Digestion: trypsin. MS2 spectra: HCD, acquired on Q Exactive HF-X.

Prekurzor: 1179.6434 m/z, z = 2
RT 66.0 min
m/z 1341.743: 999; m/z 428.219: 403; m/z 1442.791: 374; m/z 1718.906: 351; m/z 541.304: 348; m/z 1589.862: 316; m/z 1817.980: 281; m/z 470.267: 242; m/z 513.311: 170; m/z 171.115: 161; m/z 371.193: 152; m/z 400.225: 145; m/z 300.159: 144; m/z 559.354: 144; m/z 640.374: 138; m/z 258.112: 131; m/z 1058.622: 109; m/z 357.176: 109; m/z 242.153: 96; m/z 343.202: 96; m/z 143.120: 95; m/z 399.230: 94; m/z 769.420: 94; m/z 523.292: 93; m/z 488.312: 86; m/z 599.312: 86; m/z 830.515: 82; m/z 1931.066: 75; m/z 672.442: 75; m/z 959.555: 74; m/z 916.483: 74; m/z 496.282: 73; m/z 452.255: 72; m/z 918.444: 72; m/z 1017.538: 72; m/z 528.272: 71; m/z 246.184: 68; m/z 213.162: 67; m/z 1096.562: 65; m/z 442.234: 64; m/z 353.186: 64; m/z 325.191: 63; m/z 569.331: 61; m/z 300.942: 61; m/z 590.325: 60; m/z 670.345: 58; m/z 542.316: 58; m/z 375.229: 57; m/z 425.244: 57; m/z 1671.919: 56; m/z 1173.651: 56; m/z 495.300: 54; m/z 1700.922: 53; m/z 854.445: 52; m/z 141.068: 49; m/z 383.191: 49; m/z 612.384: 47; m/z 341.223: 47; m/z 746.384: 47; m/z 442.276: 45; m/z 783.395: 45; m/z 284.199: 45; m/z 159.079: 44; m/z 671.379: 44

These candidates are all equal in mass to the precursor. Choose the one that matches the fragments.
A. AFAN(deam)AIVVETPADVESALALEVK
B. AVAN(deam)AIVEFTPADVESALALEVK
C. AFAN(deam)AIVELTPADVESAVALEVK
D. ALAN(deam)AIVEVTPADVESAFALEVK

B, which is AVAN(deam)AIVEFTPADVESALALEVK.

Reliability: almost certain
Marked peaks:
internal SA-H2O 141.068
a2 143.120
internal SA 159.079
b2 171.115
internal IV 213.162
b3 242.153
y2 246.184
internal AN(deam)A 258.112
internal AIV 284.199
internal N(deam)AI 300.159
internal SALA 343.202
y3 375.229
internal N(deam)AIV 399.230
a5 400.225
b5 428.219
y4 488.312
a6 513.311
b6-H2O 523.292
b6 541.304
y5 559.354
a7 612.384
b7 640.374
y13 2+ 671.379
y6 672.442
b8 769.420
y8 830.515
b9 916.483
y9 959.555
b10 1017.538
y10 1058.622
y11 1173.651
y13 1341.743
y14 1442.791
y15 1589.862
y16 1718.906
y17 1817.980
y18 1931.066